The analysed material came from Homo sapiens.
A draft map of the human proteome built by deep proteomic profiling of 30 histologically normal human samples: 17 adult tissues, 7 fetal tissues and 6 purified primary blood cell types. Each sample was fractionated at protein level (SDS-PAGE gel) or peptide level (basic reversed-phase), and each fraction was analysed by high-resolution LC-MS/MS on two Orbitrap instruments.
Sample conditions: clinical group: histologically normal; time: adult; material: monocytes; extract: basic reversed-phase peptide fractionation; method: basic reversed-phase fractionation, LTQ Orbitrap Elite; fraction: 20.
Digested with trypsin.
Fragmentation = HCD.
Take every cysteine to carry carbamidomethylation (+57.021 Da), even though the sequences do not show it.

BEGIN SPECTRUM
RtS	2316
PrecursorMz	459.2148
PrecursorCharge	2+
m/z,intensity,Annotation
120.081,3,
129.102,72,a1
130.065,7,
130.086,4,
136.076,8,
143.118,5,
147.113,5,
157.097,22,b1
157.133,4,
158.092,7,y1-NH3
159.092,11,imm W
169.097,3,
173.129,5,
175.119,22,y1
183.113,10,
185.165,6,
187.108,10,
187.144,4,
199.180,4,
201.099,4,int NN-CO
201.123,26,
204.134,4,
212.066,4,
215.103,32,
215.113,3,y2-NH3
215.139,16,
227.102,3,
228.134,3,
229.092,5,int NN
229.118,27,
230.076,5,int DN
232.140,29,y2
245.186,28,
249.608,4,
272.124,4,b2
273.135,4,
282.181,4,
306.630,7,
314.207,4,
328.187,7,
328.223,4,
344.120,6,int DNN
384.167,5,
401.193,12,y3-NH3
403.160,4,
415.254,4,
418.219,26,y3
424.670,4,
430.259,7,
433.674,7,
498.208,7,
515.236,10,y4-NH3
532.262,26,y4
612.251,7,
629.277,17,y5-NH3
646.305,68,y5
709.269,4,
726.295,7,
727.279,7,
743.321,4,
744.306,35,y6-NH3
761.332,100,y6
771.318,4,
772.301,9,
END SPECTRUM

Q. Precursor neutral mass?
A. Take the m/z, subtract 1.00728, multiply what remains by 2, and you get 916.415 Da.

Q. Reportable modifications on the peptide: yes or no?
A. The answer is yes: carbamylation on the N-terminus.

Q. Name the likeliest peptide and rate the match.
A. [+43.0058]-LDNNWGR, high

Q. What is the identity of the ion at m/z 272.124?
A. For m/z 272.124, the assignment is b2: the first 2 residues (LD), charge 1+.

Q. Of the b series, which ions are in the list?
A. b1 and b2.

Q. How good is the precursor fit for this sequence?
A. The m/z should be 459.2148 in theory, so the error is -0.1 ppm.